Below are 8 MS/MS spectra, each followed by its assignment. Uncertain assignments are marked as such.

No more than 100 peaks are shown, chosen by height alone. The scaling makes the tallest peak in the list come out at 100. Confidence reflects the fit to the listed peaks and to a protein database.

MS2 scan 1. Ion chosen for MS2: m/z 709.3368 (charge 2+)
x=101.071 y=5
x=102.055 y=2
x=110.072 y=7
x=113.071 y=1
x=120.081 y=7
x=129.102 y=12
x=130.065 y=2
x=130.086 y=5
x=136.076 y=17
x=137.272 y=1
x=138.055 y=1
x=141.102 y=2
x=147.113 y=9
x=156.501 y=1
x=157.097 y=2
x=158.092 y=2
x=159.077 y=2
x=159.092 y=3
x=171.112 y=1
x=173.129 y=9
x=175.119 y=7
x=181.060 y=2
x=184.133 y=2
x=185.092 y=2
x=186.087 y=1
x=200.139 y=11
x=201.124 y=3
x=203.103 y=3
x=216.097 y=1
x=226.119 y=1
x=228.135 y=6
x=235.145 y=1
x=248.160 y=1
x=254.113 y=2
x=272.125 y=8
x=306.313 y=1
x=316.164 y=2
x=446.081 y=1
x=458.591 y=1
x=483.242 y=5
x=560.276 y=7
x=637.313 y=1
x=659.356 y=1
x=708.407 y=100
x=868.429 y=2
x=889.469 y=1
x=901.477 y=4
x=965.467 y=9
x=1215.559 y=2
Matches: {"TTSYPSYM(ox)NPLK": "moderate, 75%", "something unlisted": "very low, 25%"}
Interpreted peaks: 147.113 y1 +K, 868.429 y7, 965.467 y8 +P, 483.242 y8++, 1215.559 y10 +SY, 203.103 b2 +TT, 129.102 y1-H2O, 130.086 y1-NH3, 901.477 y8-CH4SO, 185.092 b2-H2O, 272.125 b3-H2O, 136.076 Imm-Y

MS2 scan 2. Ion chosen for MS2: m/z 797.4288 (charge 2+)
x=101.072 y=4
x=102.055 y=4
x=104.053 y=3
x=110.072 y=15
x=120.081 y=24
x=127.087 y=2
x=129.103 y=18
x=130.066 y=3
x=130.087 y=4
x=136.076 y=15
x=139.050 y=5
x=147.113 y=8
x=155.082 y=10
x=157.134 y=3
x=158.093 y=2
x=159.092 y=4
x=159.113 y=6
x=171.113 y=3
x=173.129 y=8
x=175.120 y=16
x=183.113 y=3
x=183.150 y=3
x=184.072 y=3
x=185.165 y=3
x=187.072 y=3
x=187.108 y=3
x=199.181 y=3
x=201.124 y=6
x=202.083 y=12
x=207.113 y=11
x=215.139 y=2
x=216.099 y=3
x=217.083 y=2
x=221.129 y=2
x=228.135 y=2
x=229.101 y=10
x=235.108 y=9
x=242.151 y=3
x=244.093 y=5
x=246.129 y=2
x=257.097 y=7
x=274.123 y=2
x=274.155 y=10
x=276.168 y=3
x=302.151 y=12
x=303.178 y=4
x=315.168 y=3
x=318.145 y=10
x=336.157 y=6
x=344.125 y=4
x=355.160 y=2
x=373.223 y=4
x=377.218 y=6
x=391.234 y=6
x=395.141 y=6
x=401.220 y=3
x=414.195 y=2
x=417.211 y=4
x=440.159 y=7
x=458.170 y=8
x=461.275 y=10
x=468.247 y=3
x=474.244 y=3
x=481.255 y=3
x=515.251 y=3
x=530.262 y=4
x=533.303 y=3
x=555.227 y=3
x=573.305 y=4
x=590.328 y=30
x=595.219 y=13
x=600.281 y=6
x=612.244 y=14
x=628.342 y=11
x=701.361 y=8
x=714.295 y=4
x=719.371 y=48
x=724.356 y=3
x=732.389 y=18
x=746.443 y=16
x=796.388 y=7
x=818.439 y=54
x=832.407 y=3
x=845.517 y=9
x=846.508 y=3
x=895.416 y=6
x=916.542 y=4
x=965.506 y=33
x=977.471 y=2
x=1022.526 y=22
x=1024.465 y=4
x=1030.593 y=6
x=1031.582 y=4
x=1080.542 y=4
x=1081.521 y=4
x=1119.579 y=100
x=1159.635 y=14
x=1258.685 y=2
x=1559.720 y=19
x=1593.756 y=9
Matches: unidentified

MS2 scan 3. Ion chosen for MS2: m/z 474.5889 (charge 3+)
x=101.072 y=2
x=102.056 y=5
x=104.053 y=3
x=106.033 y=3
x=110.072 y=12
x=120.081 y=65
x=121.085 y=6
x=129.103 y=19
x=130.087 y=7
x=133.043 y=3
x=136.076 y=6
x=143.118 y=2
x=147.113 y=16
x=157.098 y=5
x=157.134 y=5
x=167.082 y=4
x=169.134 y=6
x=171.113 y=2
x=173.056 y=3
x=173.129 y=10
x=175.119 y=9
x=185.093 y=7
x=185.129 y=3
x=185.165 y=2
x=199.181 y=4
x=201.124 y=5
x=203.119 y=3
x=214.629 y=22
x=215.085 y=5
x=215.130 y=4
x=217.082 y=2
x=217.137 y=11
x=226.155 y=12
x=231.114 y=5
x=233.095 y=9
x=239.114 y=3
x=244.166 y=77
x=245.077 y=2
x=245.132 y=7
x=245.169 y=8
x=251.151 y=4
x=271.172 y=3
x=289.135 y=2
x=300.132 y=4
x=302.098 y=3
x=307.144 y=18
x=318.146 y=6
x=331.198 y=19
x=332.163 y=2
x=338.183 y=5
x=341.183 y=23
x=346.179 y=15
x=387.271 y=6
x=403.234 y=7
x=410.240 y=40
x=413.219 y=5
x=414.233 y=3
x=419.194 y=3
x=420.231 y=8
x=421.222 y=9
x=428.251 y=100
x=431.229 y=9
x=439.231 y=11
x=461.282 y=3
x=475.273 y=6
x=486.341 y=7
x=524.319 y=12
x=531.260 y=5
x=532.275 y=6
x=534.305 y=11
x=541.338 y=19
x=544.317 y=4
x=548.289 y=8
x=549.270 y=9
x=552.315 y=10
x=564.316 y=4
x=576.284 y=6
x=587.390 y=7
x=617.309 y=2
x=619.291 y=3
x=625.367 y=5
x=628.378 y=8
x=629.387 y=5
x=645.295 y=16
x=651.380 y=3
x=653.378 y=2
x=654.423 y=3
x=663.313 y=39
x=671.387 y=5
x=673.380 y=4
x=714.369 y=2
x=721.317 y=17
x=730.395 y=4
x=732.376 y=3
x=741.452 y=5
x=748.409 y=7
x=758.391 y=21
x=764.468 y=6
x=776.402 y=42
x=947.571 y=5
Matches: unassigned

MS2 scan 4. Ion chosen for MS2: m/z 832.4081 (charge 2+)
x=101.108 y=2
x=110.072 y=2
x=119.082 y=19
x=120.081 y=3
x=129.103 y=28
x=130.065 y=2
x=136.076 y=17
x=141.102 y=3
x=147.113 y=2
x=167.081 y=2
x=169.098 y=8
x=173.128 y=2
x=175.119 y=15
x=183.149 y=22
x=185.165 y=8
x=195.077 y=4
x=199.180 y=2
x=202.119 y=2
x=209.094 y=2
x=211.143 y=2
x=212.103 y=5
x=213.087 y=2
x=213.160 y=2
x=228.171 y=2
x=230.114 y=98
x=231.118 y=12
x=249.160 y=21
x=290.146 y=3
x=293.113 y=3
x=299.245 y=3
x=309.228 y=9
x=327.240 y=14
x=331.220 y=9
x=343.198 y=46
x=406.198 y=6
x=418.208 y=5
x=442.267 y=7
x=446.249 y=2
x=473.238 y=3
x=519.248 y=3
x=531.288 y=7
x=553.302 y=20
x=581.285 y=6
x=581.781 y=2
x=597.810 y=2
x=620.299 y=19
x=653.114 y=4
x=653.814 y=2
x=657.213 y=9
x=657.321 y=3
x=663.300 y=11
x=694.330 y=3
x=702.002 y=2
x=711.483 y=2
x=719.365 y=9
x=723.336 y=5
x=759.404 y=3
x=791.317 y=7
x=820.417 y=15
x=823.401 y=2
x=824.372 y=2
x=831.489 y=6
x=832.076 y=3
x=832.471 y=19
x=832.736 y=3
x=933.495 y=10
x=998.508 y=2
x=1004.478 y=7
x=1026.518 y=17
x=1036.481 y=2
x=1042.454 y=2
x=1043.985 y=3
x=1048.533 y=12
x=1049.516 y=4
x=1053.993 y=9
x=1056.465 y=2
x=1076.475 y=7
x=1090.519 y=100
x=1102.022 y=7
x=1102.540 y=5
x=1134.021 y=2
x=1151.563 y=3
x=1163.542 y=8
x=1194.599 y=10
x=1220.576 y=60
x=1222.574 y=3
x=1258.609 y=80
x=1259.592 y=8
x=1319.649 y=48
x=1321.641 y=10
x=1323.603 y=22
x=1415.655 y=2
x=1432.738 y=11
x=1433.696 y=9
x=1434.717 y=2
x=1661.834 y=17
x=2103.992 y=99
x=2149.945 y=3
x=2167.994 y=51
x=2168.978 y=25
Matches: {"IYEPAPSM(ox)EVLQDR": "moderate, 80%", "something unlisted": "very low, 20%"}
Interpreted peaks: 175.119 y1 +R, 290.146 y2 +D, 418.208 y3 +Q, 531.288 y4 +L, 759.404 y6 +EV, 1090.519 y9 +PSM(ox), 581.285 y10++ +A, 1258.609 y11 +P, 694.330 y12++ +E, 406.198 b3 +IYE, 1026.518 y9-CH4SO, 249.160 a2, 823.401 precursor-H2O++, 136.076 Imm-Y

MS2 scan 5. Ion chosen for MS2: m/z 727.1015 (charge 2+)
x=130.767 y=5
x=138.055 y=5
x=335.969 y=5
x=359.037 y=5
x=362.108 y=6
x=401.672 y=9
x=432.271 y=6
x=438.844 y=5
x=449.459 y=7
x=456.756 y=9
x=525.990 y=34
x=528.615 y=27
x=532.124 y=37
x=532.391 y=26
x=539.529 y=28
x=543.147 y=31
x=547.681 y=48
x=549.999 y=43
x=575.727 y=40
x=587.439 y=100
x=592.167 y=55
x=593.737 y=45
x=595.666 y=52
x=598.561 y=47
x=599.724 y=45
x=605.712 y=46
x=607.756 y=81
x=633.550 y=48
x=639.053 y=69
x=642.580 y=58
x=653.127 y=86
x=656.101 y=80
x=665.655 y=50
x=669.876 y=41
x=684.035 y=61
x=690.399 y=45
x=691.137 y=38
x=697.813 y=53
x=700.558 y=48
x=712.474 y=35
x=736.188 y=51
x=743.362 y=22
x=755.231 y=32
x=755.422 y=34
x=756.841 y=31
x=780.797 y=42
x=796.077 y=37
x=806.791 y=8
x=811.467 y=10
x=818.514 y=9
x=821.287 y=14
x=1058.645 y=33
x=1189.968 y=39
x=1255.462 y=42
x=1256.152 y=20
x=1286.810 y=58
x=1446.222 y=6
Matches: unidentified

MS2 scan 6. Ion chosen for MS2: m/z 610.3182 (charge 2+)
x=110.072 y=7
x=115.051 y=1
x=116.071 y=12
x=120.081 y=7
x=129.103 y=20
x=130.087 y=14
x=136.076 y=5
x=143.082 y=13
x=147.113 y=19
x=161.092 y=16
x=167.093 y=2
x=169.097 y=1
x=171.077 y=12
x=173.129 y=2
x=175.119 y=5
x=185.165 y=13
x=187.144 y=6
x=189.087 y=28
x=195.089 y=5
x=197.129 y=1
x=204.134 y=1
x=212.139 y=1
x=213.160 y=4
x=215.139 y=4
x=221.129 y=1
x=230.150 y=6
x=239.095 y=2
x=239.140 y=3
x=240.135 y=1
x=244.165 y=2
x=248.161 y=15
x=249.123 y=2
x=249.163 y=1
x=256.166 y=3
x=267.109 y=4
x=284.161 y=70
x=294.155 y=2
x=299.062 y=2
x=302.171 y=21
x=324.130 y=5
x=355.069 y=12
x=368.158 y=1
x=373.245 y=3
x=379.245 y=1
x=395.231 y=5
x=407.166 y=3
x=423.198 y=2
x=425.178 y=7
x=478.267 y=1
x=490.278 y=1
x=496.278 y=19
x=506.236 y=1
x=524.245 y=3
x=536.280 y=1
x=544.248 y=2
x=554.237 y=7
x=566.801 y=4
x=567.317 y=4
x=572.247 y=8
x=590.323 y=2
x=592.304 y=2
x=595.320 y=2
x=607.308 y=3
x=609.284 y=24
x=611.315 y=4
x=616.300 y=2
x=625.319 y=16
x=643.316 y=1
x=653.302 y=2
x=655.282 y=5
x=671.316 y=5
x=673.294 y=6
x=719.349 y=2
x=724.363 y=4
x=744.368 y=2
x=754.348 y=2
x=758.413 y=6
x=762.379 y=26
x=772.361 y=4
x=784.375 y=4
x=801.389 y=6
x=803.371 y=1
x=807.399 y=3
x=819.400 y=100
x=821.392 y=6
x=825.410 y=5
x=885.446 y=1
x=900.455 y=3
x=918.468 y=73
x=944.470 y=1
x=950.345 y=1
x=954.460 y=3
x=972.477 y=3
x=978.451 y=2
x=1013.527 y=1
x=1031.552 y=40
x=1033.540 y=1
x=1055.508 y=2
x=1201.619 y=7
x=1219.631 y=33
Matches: no peptide assigned

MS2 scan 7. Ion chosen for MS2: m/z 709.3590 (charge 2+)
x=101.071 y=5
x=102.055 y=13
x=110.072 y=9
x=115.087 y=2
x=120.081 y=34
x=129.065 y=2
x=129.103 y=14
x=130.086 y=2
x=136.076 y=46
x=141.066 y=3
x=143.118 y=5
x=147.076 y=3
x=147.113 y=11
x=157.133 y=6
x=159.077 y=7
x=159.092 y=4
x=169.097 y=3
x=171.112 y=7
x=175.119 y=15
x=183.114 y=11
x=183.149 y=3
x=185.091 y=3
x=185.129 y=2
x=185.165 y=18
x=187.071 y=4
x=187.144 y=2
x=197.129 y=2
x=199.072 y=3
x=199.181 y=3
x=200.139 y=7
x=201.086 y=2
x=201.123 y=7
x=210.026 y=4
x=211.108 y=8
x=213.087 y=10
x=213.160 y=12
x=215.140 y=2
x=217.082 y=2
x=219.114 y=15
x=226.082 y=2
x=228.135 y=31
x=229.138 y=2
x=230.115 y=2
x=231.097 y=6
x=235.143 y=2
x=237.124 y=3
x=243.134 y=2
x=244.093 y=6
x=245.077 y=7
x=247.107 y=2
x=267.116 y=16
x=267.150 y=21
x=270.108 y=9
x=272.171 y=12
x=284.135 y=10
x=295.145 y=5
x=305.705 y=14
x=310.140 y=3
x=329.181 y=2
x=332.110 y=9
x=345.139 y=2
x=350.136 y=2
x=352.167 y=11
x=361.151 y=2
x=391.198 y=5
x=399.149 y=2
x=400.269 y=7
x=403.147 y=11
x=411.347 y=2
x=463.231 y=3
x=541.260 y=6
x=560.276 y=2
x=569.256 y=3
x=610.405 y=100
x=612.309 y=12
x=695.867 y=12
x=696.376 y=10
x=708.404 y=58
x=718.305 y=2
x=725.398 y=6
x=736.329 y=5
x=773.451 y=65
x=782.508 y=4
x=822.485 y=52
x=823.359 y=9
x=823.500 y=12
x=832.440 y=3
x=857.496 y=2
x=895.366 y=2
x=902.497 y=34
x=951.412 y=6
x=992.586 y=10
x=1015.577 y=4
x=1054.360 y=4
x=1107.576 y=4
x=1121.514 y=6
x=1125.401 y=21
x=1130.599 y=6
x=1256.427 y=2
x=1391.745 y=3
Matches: {"ASEDIEPTLSSLR": "moderate, 75%", "something unlisted": "very low, 25%"}
Interpreted peaks: 175.119 y1 +R, 773.451 y7, 902.497 y8 +E, 1015.577 y9 +I, 1130.599 y10 +D, 159.077 b2 +AS, 403.147 b4 +ED, 141.066 b2-H2O, 270.108 b3-H2O, 102.055 Imm-E

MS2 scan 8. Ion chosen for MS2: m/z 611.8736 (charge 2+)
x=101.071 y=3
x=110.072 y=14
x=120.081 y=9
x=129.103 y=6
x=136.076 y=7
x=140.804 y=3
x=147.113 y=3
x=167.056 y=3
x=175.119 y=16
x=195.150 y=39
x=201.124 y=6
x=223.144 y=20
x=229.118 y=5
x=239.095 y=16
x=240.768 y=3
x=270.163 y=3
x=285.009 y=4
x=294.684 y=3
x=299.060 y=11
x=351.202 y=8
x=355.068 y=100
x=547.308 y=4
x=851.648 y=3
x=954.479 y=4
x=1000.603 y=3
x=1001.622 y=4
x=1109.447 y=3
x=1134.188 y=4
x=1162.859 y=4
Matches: unknown

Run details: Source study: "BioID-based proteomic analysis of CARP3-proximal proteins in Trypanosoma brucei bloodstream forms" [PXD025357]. Species of origin: Trypanosoma brucei. Digestion enzyme: trypsin. The measurements were made on Q Exactive. Fragment peaks have been charge-reduced to 1+ wherever their charge could be determined.